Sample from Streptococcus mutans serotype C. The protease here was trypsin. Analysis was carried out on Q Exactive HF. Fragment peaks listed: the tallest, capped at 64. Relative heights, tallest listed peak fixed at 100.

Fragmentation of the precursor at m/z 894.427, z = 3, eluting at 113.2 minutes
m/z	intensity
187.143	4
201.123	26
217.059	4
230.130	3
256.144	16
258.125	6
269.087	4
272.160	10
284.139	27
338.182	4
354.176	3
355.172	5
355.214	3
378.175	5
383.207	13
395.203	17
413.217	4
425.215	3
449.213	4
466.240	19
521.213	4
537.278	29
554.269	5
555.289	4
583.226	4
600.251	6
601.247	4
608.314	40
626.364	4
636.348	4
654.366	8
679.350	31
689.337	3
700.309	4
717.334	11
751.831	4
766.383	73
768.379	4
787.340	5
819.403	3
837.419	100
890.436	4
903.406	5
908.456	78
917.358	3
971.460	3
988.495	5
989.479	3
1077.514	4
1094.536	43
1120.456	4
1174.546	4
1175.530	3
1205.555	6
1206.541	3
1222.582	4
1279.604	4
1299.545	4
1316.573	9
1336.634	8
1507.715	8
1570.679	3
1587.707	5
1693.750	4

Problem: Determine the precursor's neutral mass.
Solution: 2680.259 Da, which is the difference m/z − 1.00728 multiplied by 3.

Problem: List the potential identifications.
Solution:
* SLAPWVGNYWGNGGQWAASAAAAGYR - confident

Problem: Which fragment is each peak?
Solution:
| m/z | ion |
|---|---|
| 201.12 | b2 |
| 230.13 | internal-WA-CO |
| 256.14 | internal-PW-CO |
| 258.13 | internal-WA |
| 272.16 | b3 |
| 284.14 | internal-PW |
| 338.18 | y2 |
| 378.18 | y3-NH3 |
| 383.21 | internal-PWV |
| 395.20 | y3 |
| 449.21 | y4-NH3 |
| 466.24 | y4 |
| 521.21 | internal-GNYW |
| 537.28 | y5 |
| 554.27 | internal-PWVGN |
| 555.29 | b5 |
| 608.31 | y6 |
| 636.35 | b6-H2O |
| 679.35 | y7 |
| 717.33 | y15-NH3++ |
| 766.38 | y8 |
| 819.40 | y9-H2O |
| 837.42 | y9 |
| 908.46 | y10 |
| 971.46 | b9-NH3 |
| 988.50 | b9 |
| 1077.51 | y11-NH3 |
| 1094.54 | y11 |
| 1205.56 | y23++ |
| 1222.58 | y12 |
| 1279.60 | y13 |
| 1336.63 | y14 |